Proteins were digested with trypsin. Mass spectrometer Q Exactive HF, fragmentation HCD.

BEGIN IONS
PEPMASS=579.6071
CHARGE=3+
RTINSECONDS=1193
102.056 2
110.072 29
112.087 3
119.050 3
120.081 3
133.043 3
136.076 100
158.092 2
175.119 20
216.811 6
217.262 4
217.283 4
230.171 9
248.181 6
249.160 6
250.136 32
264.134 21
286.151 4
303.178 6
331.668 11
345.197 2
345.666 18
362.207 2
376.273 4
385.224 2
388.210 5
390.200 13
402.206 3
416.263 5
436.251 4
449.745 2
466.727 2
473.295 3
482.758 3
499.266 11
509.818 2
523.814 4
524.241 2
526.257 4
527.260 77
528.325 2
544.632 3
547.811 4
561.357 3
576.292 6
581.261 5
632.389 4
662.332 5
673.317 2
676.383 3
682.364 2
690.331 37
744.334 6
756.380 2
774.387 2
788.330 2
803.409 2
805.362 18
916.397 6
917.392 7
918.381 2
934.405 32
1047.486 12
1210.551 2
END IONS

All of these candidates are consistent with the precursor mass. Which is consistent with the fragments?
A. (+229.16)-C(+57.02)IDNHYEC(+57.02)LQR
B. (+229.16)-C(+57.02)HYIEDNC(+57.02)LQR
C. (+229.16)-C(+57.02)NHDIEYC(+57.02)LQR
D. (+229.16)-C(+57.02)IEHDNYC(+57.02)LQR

Option B, (+229.16)-C(+57.02)HYIEDNC(+57.02)LQR.

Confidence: confident
Ion assignments:
136.076  imm. Y
527.260  b(2)
690.331  b(3)
934.405  y(7)
110.072  imm. H
264.134  b(2)++
175.119  y(1)
345.666  b(3)++
805.362  y(6)
390.200  b(1)
1047.486  b(6)
499.266  a(2)
230.171  whole tag
917.392  y(7)-H2O 13C
916.397  y(7)-H2O
303.178  y(2)
576.292  y(4)
581.261  b(7)++
662.332  a(3)
416.263  y(3)
286.151  y(2)-NH3
402.206  b(4)++
112.087  imm. R-NH3
133.043  imm. C(cam)
466.727  b(5)++
102.056  imm. E
362.207  a(1)
158.092  y(1)-NH3
788.330  y(6)-NH3
673.317  y(5)-NH3
524.241  b(6)++
803.409  b(4)
1210.551  y(9)